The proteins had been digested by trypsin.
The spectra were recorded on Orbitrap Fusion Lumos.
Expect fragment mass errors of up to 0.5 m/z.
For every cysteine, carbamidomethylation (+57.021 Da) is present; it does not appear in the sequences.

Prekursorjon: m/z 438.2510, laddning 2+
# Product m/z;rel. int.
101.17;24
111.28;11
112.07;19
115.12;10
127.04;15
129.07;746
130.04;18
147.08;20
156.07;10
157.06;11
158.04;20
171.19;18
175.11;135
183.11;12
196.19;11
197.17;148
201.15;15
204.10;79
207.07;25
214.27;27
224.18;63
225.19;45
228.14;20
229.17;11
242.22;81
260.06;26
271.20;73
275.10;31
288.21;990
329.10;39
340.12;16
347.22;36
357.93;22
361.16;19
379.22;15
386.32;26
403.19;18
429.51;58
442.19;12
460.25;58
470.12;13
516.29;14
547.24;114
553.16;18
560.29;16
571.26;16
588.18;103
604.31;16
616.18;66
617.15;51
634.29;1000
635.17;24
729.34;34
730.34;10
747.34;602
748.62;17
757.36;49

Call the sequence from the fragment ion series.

Converting the precursor at m/z 438.2510 (2+) to neutral mass gives 874.487 Da.

y series, read from the C-terminus, beginning at water plus a proton (19.018):
y1 175.11: +156.09 = R
y2 288.21: +113.10 = L/I
y4 460.25: +172.04 = a mass that would fit A + T, or D + G
y5 547.24: +86.99 = S
y6 634.29: +87.05 = S
y7 747.34: +113.05 = L/I
From the last y ion to the intact peptide (MH+): 128.15 = K/Q

Reading from the N-terminal end, the b series starts at a proton (1.007):
b2 242.22: +241.21 = a mass that would fit K/Q + L/I
b3 329.10: +86.88 = S
b? 588.18: +259.08 = a mass that would fit C(+57.02) + V, or K/Q + M
Going from the last b ion to the whole peptide (MH+ minus water): 269.30 = a mass that would fit L/I + R

These singly charged ions give only part of the sequence: (K/Q)LSS(172.04 Da)LR. Read L as L or I.

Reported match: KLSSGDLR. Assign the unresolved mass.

172.04 Da is GD, whose residues add up to 172.048.
The whole peptide comes to 874.487 Da, against 874.487 measured.

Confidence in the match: almost certain
Marked peaks: 101.17 -> a1, 158.04 -> y1-NH3, 175.11 -> y1, 214.27 -> a2, 224.18 -> b2-H2O, 242.22 -> b2, 271.20 -> y2-NH3, 288.21 -> y2, 329.10 -> b3, 460.25 -> y4, 547.24 -> y5, 588.18 -> b6, 634.29 -> y6, 635.17 -> y6 13C, 729.34 -> y7-H2O, 747.34 -> y7